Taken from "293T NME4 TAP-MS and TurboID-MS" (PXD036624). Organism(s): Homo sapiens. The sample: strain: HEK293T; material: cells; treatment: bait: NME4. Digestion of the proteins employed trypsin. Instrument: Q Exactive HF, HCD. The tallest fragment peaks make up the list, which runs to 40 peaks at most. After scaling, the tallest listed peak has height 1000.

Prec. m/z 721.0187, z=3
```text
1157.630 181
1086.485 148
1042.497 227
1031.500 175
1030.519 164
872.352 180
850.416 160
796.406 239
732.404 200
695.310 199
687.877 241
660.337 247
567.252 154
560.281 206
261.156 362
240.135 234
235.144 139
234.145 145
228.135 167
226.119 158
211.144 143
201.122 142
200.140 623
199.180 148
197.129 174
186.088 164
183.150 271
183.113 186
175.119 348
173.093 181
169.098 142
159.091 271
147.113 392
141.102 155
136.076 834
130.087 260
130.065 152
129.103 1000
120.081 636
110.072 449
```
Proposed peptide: QGVNNAEKFDYVM[Oxidation]QFLNK
Assignment confidence: 60%
Measured neutral mass: 2160.034 Da
Annotation: 120.081 Imm-F, 129.103 y1-H2O, 130.087 y1-NH3, 136.076 Imm-Y, 147.113 y1, 186.088 b2, 261.156 y2, 567.252 b6-NH3, 695.310 b7-H2O, 732.404 y6-CH4SO, 796.406 y6, 1086.485 b10-NH3